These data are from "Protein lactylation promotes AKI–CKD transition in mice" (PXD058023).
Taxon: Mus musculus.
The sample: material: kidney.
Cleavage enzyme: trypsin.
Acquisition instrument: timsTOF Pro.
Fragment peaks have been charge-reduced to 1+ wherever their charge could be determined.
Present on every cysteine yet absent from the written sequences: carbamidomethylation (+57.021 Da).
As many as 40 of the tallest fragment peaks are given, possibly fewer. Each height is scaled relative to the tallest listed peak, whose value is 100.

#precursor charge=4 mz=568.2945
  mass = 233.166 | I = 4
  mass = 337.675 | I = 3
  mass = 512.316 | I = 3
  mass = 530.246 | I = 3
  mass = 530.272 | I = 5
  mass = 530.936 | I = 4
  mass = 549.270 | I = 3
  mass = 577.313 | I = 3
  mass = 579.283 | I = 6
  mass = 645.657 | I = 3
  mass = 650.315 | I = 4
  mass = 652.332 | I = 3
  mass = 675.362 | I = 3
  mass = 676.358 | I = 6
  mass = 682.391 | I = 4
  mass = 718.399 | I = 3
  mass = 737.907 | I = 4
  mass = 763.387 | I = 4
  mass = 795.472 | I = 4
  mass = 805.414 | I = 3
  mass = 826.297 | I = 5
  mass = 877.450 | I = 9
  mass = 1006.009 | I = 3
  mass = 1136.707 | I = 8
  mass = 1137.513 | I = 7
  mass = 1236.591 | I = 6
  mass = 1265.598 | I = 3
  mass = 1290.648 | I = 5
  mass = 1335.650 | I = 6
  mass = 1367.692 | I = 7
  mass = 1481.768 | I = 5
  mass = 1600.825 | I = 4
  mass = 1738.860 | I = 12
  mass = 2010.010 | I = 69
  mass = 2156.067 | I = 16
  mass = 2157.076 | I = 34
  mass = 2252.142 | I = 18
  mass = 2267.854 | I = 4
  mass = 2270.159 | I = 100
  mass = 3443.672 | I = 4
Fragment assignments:
2270.159	parent
2010.010	y16
2157.076	y17
1738.860	y14
1367.692	b11
233.166	a2
805.414	y13^2
675.362	y5
530.246	internal GK[hydroxyisobutyryl]EE
Interpretation: LFGK[hydroxyisobutyryl]EEIHNNVEVVHTYR
Estimated confidence: 40%
Runners-up: something unlisted [60%]